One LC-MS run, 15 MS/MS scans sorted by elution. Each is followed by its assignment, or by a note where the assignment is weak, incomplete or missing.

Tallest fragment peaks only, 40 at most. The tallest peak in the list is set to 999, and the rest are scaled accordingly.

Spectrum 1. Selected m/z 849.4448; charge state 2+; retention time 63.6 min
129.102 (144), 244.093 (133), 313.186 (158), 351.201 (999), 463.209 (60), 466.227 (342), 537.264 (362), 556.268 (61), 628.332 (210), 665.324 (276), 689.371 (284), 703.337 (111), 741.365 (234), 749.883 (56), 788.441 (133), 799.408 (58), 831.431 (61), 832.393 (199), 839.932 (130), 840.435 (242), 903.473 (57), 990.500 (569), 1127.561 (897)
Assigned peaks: {"463.21": "y4", "788.44": "y7", "903.47": "y8", "990.50": "y9", "1127.56": "y10", "628.33": "y11++", "749.88": "y13++", "799.41": "y14++", "741.37": "y13-NH3++", "689.37": "b6-H2O", "839.93": "parent-H2O++", "840.44": "parent-NH3++", "244.09": "QD internal"}
Candidates, best first:
1. VVQDKHSDLLVC(cam)GAR selected as M+1 | near certain, 99%

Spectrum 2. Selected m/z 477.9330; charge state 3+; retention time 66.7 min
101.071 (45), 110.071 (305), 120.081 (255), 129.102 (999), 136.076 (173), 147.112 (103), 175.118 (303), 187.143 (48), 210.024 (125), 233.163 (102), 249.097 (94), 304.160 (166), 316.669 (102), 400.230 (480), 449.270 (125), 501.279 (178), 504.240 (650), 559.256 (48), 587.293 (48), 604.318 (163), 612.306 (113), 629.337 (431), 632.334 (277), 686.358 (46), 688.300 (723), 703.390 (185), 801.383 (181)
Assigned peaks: {"175.12": "y1", "400.23": "y4", "501.28": "y5", "629.34": "y6", "604.32": "b5", "703.39": "b6", "612.31": "y6-NH3", "249.10": "b2-NH3", "587.29": "b5-NH3", "686.36": "b6-NH3", "101.07": "a1", "110.07": "immonium H"}
Candidates, best first:
1. QHPLQVVQTPAGR selected as M+1 | near certain, 99%

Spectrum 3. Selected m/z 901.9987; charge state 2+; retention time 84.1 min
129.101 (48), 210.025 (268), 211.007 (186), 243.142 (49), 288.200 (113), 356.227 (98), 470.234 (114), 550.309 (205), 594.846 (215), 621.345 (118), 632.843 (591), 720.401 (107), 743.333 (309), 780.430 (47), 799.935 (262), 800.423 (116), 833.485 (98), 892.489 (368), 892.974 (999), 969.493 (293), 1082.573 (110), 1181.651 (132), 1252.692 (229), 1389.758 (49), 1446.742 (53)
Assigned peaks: {"470.23": "y4", "743.33": "y7", "969.49": "y9", "1082.57": "y10", "1181.65": "y11", "1252.69": "y12", "1389.76": "y13", "1446.74": "y14", "780.43": "y15++", "243.14": "b2", "356.23": "b3", "550.31": "b5", "621.35": "b6", "720.40": "b7", "833.49": "b8", "799.94": "b15++", "129.10": "y1-H2O", "892.49": "parent-H2O++", "892.97": "parent-NH3++"}
Candidates, best first:
1. NKLGHAVILLGSEHEGK selected as M+1 | near certain, 99%

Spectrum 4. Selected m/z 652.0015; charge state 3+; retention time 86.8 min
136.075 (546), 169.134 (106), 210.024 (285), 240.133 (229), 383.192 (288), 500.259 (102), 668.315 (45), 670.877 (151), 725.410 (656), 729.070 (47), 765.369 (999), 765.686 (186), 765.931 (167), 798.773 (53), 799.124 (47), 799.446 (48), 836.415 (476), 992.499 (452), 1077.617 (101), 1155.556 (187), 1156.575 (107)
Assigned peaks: {"668.32": "y5", "765.37": "y6", "383.19": "y6++", "836.42": "y7", "992.50": "y9", "1155.56": "y10", "240.13": "b2-NH3", "500.26": "b9-H2O++", "136.08": "immonium Y"}
Candidates, best first:
1. QKANQNLYGVAPYQETK selected as M+2 | very likely, 90%

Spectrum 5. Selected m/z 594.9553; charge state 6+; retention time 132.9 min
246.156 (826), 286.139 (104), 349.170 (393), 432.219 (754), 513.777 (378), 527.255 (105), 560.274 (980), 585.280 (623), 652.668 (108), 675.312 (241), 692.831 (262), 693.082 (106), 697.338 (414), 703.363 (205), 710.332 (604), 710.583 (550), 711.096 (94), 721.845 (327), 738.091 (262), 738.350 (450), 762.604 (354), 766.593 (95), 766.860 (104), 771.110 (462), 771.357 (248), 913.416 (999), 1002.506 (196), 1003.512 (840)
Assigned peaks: {"246.16": "y2", "432.22": "y4", "560.27": "y5", "697.34": "y6", "349.17": "y6++", "913.42": "y8", "721.85": "y13++", "527.26": "y14+++", "675.31": "y18+++", "710.33": "b7-NH3", "286.14": "DGL internal"}
Candidates, best first:
1. VVDGLDQAIEHINHYGSHHTDSIISEHQGEAR | likely, 65%
2. VVDGLNQAIEHINHYGSHHTDSIISEHQGEAR selected as M+1 | long shot, 25%

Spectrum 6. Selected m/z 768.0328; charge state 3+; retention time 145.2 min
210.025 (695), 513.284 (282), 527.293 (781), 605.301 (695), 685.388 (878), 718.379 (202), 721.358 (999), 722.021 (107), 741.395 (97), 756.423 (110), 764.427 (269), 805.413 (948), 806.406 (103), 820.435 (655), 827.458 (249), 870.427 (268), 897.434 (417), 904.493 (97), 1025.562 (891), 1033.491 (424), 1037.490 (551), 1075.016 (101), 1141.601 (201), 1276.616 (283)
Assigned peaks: {"527.29": "y5", "741.40": "y7", "870.43": "y8", "1033.49": "y9", "1037.49": "y19++"}
Candidates, best first:
1. QVIATDEEGDPLYEDVGPTPR selected as M+1 | very likely, 90%

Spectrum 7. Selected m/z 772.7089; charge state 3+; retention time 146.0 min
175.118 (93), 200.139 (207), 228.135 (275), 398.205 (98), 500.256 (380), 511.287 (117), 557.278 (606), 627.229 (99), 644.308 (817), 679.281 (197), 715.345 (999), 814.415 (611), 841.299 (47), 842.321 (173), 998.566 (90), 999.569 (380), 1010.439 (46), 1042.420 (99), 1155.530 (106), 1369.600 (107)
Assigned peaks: {"175.12": "y1", "500.26": "y5", "557.28": "y6", "644.31": "y7", "715.35": "y8", "814.42": "y9", "228.14": "b2", "1155.53": "b11", "398.21": "b4-H2O", "511.29": "b5-H2O", "1369.60": "b13-H2O", "200.14": "a2"}
Candidates, best first:
1. NLSTLPNDNADMTLVASGPNGGR selected as M+2 | very likely, 90%

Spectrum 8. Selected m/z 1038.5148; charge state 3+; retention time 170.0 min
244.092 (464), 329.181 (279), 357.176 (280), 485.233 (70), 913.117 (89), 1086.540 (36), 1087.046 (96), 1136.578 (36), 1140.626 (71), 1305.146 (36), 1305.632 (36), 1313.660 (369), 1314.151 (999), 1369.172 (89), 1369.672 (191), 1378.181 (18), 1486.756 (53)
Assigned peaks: {"1140.63": "y12", "1486.76": "y16", "1087.05": "y22++", "1136.58": "y23++", "1314.15": "y26++", "1378.18": "y27++", "244.09": "b3", "357.18": "b4", "485.23": "b5", "1305.15": "y26-H2O++", "1305.63": "y26-NH3++", "1369.17": "y27-H2O++", "1369.67": "y27-NH3++", "329.18": "a4"}
Candidates, best first:
1. DAGIQPEEVSYIN(deam)AHGTSTPAGDVAEVAAIK selected as M+2 | long shot, 30%
2. DAGIQPEEVSYINAHGTSTPAGDVAEVAAIK selected as M+3 | long shot, 30%

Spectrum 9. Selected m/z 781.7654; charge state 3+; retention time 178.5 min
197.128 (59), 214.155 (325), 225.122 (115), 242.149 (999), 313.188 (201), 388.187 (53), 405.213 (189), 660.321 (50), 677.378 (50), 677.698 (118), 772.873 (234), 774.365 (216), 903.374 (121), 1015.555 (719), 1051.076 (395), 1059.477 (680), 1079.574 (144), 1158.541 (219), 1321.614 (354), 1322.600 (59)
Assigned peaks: {"660.32": "y6", "774.37": "y7", "1015.56": "y19++", "1051.08": "y20++", "242.15": "b2", "313.19": "b3", "225.12": "b2-NH3", "214.16": "a2"}
Candidates, best first:
1. LQAPLQGLAHLVLVDNPGHHGR selected as M+1 | toss-up, 60%

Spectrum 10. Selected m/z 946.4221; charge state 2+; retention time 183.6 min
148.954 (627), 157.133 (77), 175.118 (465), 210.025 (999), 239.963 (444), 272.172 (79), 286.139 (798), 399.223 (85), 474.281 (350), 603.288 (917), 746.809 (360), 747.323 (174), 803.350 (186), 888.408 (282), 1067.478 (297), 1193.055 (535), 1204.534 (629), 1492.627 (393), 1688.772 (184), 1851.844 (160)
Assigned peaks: {"175.12": "y1", "474.28": "y3", "1067.48": "y8", "1204.53": "y9", "1492.63": "y11", "746.81": "y11++", "803.35": "y12++", "888.41": "y14++", "286.14": "b3", "399.22": "b4"}
Candidates, best first:
1. DGLIC(cam)QHDDTFDLWR selected as M+1 | near certain, 99%

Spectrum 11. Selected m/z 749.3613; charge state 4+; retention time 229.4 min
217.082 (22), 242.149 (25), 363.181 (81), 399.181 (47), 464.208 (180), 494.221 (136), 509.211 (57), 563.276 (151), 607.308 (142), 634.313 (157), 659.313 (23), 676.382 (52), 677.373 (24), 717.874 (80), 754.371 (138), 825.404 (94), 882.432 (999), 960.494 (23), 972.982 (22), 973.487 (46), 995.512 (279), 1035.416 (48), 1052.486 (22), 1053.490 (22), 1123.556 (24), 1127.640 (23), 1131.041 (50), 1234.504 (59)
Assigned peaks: {"464.21": "y4", "563.28": "y5", "634.31": "y6", "1131.04": "b22++"}
Candidates, best first:
1. FPAVN(deam)ASIDGNDIVYHGFADVGVAVSSDR selected as M+1 | long shot, 25%
2. FPAVNASIDGN(deam)DIVYHGFADVGVAVSSDR selected as M+1 | long shot, 25%
3. FPAVNASIDGNDIVYHGFADVGVAVSSDR selected as M+2 | long shot, 5%

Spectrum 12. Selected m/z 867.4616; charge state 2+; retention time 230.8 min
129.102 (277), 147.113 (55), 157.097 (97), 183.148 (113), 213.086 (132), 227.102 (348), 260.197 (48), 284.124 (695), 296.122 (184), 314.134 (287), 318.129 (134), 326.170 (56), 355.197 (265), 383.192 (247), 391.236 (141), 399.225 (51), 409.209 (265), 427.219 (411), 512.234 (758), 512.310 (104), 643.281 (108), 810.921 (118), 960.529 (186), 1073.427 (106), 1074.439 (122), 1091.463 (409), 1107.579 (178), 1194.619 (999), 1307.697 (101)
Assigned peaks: {"147.11": "y1", "260.20": "y2", "391.24": "y3", "960.53": "y9", "1107.58": "y10", "1194.62": "y11", "1307.70": "y12", "810.92": "y15++", "326.17": "b3", "427.22": "b4", "129.10": "y1-H2O", "409.21": "b4-H2O", "183.15": "a2", "399.23": "a4", "296.12": "PDT-H2O internal", "314.13": "PDT internal"}
Candidates, best first:
1. LPDTISFEQAAAVMLK | likely, 80%
2. LPESISFEQAAAVMLK | long shot, 15%

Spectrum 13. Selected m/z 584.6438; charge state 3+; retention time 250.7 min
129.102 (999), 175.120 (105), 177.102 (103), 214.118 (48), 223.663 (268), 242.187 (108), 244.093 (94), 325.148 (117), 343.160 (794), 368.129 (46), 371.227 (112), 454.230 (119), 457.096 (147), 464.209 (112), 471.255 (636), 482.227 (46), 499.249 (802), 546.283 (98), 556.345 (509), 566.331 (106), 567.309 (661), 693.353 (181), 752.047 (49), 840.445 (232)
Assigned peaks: no assignments
Candidates, best first: unidentified

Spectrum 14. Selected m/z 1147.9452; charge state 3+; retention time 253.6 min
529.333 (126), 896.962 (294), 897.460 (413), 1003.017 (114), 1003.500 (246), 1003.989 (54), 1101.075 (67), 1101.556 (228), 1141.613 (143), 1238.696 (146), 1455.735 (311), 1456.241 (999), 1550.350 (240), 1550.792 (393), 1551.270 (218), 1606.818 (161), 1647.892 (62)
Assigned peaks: {"897.46": "y16++", "1003.50": "y18++", "1101.56": "y20++", "1456.24": "y27++", "1606.82": "y30++", "529.33": "b5", "1238.70": "b12", "1550.79": "y14-NH3"}
Candidates, best first:
1. KVISTPADIEALPVPDPQ(deam)KDLGYVMDAVSTIR selected as M+2 | toss-up, 45%
2. KVISTPADIEALPVPDPQKDLGYVMDAVSTIR selected as M+3 | long shot, 10%

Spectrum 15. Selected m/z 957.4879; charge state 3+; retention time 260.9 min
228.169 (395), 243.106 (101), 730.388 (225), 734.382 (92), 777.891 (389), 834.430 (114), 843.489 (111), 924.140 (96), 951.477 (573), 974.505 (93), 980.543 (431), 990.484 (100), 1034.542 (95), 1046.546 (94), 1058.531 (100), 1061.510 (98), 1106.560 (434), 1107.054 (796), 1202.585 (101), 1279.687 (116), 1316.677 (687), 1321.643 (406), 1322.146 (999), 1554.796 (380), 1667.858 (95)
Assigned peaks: {"843.49": "y7", "980.54": "y8", "1279.69": "y11", "734.38": "y13++", "1554.80": "y14", "777.89": "y14++", "1667.86": "y15", "834.43": "y15++", "1321.64": "y24++", "228.17": "b2", "1202.59": "b11", "1061.51": "b20-H2O++", "951.48": "parent-NH3+++", "1322.15": "y24++ isotope"}
Candidates, best first:
1. VKTDEETGQTIISGMGELHLDILVDR selected as M+1 | very likely, 85%

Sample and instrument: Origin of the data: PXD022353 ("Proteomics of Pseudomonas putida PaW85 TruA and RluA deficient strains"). The sample derives from Pseudomonas putida KT2440. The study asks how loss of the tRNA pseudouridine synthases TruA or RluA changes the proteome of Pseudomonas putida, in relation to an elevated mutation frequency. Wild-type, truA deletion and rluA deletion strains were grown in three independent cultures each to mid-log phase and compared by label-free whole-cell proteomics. Conditions of this sample: strain: PaW85 (KT2440 isogenic); material: whole cells; genotype: rluA deletion; medium: M9 glucose + casamino acids; time: mid-log phase. Digestion was done with trypsin. The peptides were measured on LTQ Orbitrap XL.